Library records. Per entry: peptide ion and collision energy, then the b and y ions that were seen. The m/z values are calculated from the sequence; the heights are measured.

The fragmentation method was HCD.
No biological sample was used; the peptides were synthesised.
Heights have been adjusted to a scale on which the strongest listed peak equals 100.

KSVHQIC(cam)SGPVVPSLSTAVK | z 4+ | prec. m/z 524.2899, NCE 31
147.11 (16) [y1]
159.11 (3) [y3 2+]
246.18 (4) [y2]
401.74 (100) [y8 2+]
427.22 (4) [b7 2+]
451.27 (3) [y9 2+]
452.26 (4) [b4]
499.25 (57) [b9 2+]
505.30 (11) [y5]
547.77 (44) [b10 2+]
580.32 (6) [b5]
597.31 (72) [b11 2+]
618.38 (15) [y6]
646.84 (9) [b12 2+]
693.40 (7) [b6]
705.41 (31) [y7]
802.47 (81) [y8]
997.49 (21) [b9]

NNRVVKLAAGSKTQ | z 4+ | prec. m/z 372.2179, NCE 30
147.08 (59) [y1]
232.13 (16) [y4 2+]
248.12 (59) [y2]
376.22 (65) [y3]
385.19 (17) [b3]
412.76 (13) [b7 2+]
448.28 (27) [b8 2+]
452.27 (16) [y9 2+]
457.94 (10) [y13 3+]
463.25 (59) [y4]
484.26 (23) [b4]
520.27 (100) [y5]
583.33 (55) [b5]
591.31 (37) [y6]
662.35 (27) [y7]
711.43 (23) [b6]
775.43 (9) [y8]

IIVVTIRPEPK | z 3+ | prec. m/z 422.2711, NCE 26
147.11 (7) [y1]
227.18 (17) [b2]
244.17 (32) [y2]
326.24 (2) [b3]
370.23 (2) [y6 2+]
420.75 (11) [y7 2+]
470.28 (27) [y8 2+]
511.32 (3) [b9 2+]
519.82 (100) [y9 2+]
576.36 (29) [y10 2+]
626.36 (4) [y5]
739.45 (6) [y6]
840.49 (41) [y7]
939.56 (21) [y8]
1038.63 (1) [y9]

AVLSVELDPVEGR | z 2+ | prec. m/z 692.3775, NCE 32
171.11 (33) [b2]
175.12 (2) [y1]
232.14 (10) [y2]
284.20 (11) [b3]
361.18 (3) [y3]
371.23 (9) [b4]
460.25 (1) [y4]
470.30 (1) [b5]
507.27 (1) [y9 2+]
557.30 (100) [y5]
599.34 (2) [b6]
607.32 (1) [y11 2+]
672.33 (22) [y6]
712.42 (1) [b7]
785.42 (23) [y7]
827.45 (1) [b8]
914.46 (44) [y8]
1013.53 (17) [y9]
1100.56 (31) [y10]
1213.64 (9) [y11]

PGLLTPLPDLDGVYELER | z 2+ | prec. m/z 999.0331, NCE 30
155.08 (17) [b2]
175.12 (8) [y1]
268.17 (58) [b3]
381.25 (25) [b4]
482.30 (35) [b5]
653.32 (7) [y11 2+]
692.43 (12) [b7]
709.35 (8) [y5]
808.91 (9) [y14 2+]
865.44 (22) [y7]
865.45 (22) [y15 2+]
1093.55 (12) [y9]
1305.63 (48) [y11]
1515.77 (100) [y13]
1616.82 (18) [y14]

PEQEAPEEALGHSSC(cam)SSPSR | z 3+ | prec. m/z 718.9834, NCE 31
175.12 (11) [y1]
227.10 (37) [b2]
262.15 (3) [y2]
355.16 (11) [b3]
359.20 (8) [y3]
446.24 (3) [y4]
484.20 (7) [b4]
502.71 (7) [y9 2+]
531.23 (5) [y10 2+]
533.27 (5) [y5]
555.24 (7) [b5]
587.77 (5) [y11 2+]
623.29 (8) [y12 2+]
652.29 (7) [b6]
687.81 (10) [y13 2+]
688.31 (6) [b13 2+]
693.30 (7) [y6]
752.33 (4) [y14 2+]
780.33 (10) [y7]
781.34 (3) [b7]
800.85 (100) [y15 2+]
836.37 (6) [y16 2+]
867.36 (20) [y8]
900.89 (4) [y17 2+]
1004.42 (10) [y9]
1061.44 (21) [y10]
1174.53 (9) [y11]
1245.56 (6) [y12]
1600.70 (5) [y15]

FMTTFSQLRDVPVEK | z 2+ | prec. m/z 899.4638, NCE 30
147.11 (21) [y1]
276.16 (45) [y2]
279.12 (27) [b2]
375.22 (3) [y3]
380.16 (8) [b3]
472.28 (100) [y4]
571.34 (34) [y5]
614.29 (7) [b10 2+]
659.36 (2) [y11 2+]
709.89 (15) [y12 2+]
712.36 (7) [b12 2+]
760.41 (44) [y13 2+]
825.93 (17) [y14 2+]
826.41 (3) [b14 2+]
842.47 (10) [y7]
955.56 (12) [y8]
1083.62 (8) [y9]
1112.56 (3) [b9]
1170.65 (36) [y10]
1227.58 (53) [b10]
1317.72 (20) [y11]
1326.65 (70) [b11]
1418.76 (14) [y12]
1519.81 (23) [y13]
1522.77 (26) [b13]
1651.81 (15) [b14]

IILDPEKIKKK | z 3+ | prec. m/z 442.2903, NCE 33
147.11 (23) [y1]
227.18 (20) [b2]
275.21 (10) [y2]
403.30 (6) [y3]
435.79 (100) [y7 2+]
493.31 (22) [y8 2+]
516.39 (9) [y4]
549.85 (29) [y9 2+]
606.39 (16) [y10 2+]
644.48 (13) [y5]
773.52 (9) [y6]
870.58 (39) [y7]
985.60 (10) [y8]

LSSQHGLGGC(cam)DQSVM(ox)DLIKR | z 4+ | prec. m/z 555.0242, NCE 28
175.12 (3) [y1]
201.12 (12) [b2]
265.19 (1) [y4 2+]
277.14 (1) [b5 2+]
303.21 (2) [y2]
305.65 (1) [b6 2+]
322.71 (1) [y5 2+]
362.19 (1) [b7 2+]
390.70 (1) [b8 2+]
396.23 (2) [y6 2+]
416.30 (2) [y3]
419.21 (1) [b9 2+]
445.76 (3) [y7 2+]
460.89 (2) [y11 3+]
479.90 (1) [y12 3+]
489.28 (11) [y8 2+]
498.91 (2) [y13 3+]
499.23 (1) [b10 2+]
529.38 (2) [y4]
536.60 (1) [y14 3+]
553.31 (7) [y9 2+]
556.74 (2) [b11 2+]
601.29 (11) [y16 3+]
610.29 (4) [b6]
610.82 (9) [y10 2+]
620.77 (1) [b12 2+]
643.98 (1) [y17 3+]
644.41 (3) [y5]
664.29 (2) [b13 2+]
672.99 (45) [y18 3+]
681.66 (3) [b19 3+]
690.83 (3) [y11 2+]
702.00 (100) [y19 3+]
719.34 (4) [y12 2+]
723.38 (3) [b7]
747.86 (12) [y13 2+]
780.40 (1) [b8]
791.44 (6) [y6]
804.40 (2) [y14 2+]
832.91 (9) [y15 2+]
837.42 (2) [b9]
890.51 (1) [y7]
901.44 (4) [y16 2+]
977.54 (2) [y8]
997.45 (1) [b10]

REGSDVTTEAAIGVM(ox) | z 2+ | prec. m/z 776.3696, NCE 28
166.05 (100) [y1]
265.12 (25) [y2]
322.14 (36) [y3]
435.23 (27) [y4]
488.22 (12) [b9 2+]
506.26 (5) [y5]
523.74 (34) [b10 2+]
545.23 (14) [b5]
559.26 (52) [b11 2+]
577.30 (2) [y6]
615.80 (4) [b12 2+]
644.30 (17) [b6]
644.31 (17) [b13 2+]
706.34 (2) [y7]
745.35 (7) [b7]
807.39 (2) [y8]
846.40 (3) [b8]
975.44 (13) [b9]
1046.47 (14) [b10]
1117.51 (57) [b11]
1230.60 (53) [b12]
1287.62 (24) [b13]
1386.69 (13) [b14]

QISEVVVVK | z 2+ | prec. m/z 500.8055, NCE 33
147.11 (53) [y1]
242.15 (9) [b2]
246.18 (56) [y2]
329.18 (2) [b3]
345.25 (40) [y3]
444.32 (38) [y4]
543.39 (55) [y5]
672.43 (20) [y6]
759.46 (100) [y7]
872.55 (6) [y8]

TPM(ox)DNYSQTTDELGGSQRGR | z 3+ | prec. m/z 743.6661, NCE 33
175.12 (6) [y1]
199.11 (15) [b2]
232.14 (3) [y2]
359.19 (3) [y7 2+]
415.73 (17) [y8 2+]
461.17 (6) [b4]
480.25 (44) [y9 2+]
537.77 (5) [y10 2+]
575.21 (2) [b5]
588.29 (10) [y11 2+]
638.82 (21) [y12 2+]
702.84 (20) [y13 2+]
717.38 (4) [y7]
746.36 (100) [y14 2+]
827.89 (54) [y15 2+]
830.46 (3) [y8]
884.91 (67) [y16 2+]
942.43 (98) [y17 2+]
959.50 (11) [y9]
1015.95 (37) [y18 2+]
1064.47 (4) [y19 2+]

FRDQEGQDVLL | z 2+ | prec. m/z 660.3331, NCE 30
132.10 (8) [y1]
245.19 (56) [y2]
304.18 (5) [b2]
367.17 (2) [b6 2+]
419.20 (4) [b3]
431.20 (5) [b7 2+]
488.71 (64) [b8 2+]
538.24 (12) [b9 2+]
547.26 (8) [b4]
594.79 (2) [b10 2+]
676.30 (16) [b5]
733.33 (6) [b6]
861.38 (14) [b7]
976.41 (100) [b8]
1075.48 (79) [b9]
1188.56 (9) [b10]

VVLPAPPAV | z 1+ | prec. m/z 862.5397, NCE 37
118.09 (1) [y1]
189.12 (2) [y2]
199.14 (13) [b2]
286.18 (35) [y3]
312.23 (2) [b3]
383.23 (100) [y4]
409.28 (1) [b4]
454.27 (1) [y5]
551.32 (1) [y6]
577.37 (1) [b6]